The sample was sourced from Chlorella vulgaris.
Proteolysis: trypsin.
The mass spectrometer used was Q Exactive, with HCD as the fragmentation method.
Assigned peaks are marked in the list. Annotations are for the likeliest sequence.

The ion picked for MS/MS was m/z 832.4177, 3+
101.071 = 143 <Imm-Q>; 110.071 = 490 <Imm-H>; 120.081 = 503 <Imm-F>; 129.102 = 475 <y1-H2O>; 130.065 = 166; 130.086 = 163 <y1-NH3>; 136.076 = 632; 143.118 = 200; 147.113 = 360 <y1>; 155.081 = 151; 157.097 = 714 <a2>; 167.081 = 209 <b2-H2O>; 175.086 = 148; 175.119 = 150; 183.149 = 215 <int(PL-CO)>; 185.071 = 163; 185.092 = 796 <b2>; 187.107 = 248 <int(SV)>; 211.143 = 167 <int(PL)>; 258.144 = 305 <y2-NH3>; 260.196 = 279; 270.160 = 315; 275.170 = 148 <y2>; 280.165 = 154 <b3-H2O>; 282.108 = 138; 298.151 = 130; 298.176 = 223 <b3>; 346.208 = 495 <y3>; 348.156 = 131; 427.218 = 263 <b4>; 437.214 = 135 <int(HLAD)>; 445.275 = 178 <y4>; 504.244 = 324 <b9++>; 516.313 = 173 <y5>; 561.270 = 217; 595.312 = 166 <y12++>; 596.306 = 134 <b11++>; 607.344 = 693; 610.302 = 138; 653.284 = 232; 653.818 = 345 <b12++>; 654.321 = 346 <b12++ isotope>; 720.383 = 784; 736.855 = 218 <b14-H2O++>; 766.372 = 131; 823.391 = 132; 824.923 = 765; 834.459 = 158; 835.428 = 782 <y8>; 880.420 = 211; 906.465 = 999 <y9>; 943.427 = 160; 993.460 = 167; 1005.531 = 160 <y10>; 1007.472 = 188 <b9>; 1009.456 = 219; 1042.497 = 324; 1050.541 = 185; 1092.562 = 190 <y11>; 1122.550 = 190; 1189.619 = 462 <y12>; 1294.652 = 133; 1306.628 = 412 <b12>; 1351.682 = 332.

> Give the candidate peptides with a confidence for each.
* SPLENLSEHLADPSVAN(+0.98)GFAVAQK (probable)

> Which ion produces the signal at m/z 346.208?
Ion: y3. m/z: 346.208. Corresponds to the last 3 residues (AQK), charge 1+.